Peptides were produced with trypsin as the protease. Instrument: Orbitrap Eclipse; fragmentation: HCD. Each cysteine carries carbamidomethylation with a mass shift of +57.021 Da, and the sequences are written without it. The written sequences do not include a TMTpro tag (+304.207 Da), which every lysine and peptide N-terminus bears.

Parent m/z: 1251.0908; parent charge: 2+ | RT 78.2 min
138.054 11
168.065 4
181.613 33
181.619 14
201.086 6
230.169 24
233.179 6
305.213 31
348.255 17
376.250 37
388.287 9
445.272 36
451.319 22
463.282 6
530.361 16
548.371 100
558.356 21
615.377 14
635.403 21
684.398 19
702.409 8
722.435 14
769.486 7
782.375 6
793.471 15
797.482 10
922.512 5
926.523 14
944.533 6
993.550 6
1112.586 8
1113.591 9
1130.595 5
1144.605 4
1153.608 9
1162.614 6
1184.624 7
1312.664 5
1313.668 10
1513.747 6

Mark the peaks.
y1 451.319
y2 548.371
y3 635.403
y4 722.435
y5 793.471
y6 922.512
y7 993.550
b1 376.250
y2-H2O 530.361
b2-H3PO4 445.272
b3-H3PO4 558.356
b4-H3PO4 615.377
b5-H3PO4 782.375
a1 348.255
int EA 201.086
tag ion 305.213

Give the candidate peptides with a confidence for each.
AS(ph)LGS(ph)LEGEAEAEASSPK (prob. 0.99)